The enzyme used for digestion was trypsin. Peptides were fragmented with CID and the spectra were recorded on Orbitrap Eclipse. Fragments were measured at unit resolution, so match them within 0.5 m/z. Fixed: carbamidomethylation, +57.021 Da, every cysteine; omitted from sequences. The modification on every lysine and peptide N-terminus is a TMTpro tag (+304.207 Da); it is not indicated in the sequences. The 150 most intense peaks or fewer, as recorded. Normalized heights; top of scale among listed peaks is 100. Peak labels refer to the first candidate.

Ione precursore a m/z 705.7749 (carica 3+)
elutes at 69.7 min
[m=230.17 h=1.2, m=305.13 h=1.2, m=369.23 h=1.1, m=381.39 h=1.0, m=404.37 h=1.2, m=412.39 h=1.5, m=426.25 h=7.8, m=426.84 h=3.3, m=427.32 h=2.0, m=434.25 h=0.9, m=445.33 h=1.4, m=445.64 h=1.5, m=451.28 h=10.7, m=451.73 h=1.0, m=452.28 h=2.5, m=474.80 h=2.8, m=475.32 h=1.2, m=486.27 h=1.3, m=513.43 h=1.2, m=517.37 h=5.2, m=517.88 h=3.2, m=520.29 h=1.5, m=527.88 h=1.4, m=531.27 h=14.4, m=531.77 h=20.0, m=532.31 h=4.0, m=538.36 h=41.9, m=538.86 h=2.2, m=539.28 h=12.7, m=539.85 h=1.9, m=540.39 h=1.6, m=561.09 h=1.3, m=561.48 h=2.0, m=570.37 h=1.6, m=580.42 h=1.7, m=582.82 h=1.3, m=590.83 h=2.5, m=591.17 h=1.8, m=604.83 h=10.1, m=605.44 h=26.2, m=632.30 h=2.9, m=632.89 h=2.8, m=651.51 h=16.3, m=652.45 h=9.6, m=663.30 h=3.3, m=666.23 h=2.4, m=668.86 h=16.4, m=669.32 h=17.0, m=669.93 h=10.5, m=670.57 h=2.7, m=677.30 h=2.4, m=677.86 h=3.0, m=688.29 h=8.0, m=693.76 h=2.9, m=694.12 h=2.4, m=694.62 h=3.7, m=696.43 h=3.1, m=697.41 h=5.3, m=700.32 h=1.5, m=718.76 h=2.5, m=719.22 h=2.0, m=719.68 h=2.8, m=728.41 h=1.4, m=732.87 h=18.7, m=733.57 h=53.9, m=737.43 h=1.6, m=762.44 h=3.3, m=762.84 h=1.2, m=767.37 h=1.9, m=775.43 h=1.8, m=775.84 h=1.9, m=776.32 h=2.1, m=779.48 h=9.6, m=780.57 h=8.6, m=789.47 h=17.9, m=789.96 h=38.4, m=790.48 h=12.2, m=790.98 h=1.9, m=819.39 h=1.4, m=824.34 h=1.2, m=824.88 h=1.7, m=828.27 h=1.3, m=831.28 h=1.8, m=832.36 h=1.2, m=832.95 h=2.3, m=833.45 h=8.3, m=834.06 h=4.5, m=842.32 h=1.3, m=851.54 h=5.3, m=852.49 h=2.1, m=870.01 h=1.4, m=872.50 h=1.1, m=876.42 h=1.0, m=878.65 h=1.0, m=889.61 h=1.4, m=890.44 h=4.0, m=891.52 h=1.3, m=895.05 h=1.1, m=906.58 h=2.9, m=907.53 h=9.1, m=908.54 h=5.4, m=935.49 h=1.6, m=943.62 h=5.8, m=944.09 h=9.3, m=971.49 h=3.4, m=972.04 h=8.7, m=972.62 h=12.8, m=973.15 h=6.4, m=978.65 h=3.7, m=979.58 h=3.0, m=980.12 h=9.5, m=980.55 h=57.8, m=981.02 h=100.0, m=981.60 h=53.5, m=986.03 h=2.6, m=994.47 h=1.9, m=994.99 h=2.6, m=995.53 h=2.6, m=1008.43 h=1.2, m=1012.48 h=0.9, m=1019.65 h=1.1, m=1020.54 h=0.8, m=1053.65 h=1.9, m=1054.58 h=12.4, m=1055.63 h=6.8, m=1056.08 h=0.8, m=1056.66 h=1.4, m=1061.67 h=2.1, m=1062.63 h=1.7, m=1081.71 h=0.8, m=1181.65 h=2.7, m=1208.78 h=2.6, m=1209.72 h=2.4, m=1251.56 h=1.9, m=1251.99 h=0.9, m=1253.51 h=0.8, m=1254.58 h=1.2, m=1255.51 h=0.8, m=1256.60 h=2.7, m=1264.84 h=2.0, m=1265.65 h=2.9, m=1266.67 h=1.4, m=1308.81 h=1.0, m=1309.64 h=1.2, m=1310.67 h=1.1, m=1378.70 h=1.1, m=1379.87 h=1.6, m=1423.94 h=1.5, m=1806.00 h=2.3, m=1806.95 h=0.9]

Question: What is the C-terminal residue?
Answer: Lysine (K)

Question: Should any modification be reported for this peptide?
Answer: No, none to report.

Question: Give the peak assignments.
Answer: 451.28 y1+, 538.36 y2+, 651.51 y3+, 779.48 y4+, 907.53 y5+, 1054.58 y6+, 632.89 y8++, 851.54 b2+, 426.25 b2++, 474.80 b3++, 1061.67 b4+, 531.77 b4++, 1208.78 b5+, 604.83 b5++, 669.32 b6++, 732.87 b7++, 789.96 b8++, 832.95 b9++, 762.44 y4-NH3+, 852.49 b2+ iso1, 908.54 y5+ iso1, 1055.63 y6+ iso1, 1062.63 b4+ iso1, 1209.72 b5+ iso1

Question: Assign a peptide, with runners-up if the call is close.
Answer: {"KNPLFQQISK": "99%"}

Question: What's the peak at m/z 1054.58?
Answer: m/z 1054.58 is labelled y6+, which refers to the last 6 residues (FQQISK), charge 1+.

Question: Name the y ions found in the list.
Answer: y1, y2, y3, y4, y5, y6 and y8.